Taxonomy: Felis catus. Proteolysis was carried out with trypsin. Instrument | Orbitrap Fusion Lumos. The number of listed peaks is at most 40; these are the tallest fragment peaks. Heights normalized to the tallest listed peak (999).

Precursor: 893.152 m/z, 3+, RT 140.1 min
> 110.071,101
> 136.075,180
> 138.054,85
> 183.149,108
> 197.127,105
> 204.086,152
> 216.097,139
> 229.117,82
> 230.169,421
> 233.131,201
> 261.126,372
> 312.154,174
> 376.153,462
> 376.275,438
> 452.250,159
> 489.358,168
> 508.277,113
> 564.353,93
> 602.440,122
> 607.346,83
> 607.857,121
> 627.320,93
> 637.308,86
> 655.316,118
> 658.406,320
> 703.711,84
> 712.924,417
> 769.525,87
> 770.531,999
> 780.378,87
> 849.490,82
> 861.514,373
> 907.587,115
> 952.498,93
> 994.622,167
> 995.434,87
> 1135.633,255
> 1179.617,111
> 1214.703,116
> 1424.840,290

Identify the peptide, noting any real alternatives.
M[+15.9949]LDLYSQISSVPIGYSHPALLK[+229.1629]
ID confidence: 99%

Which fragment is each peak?
y1 = 376.275, y2 = 489.358, y3 = 602.440, y5 = 770.531, y6 = 907.587, y7 = 994.622, y9 = 1214.703, y9 2+ = 607.857, y11 = 1424.840, y11 2+ = 712.924, y14 2+ = 849.490, b2 = 261.126, b3 = 376.153, b2-CH4SO = 197.127, b3-CH4SO = 312.154, a2 = 233.131, int. SQ = 216.097, int. LD = 229.117, int. PIGYSH = 655.316, imm H = 110.071, imm Y = 136.075, whole tag = 230.169

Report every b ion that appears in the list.
b2 and b3.

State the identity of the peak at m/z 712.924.
m/z 712.924 corresponds to y11 2+, i.e. the last 11 residues (PIGYSHPALLK), charge 2+.

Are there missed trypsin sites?
None were missed.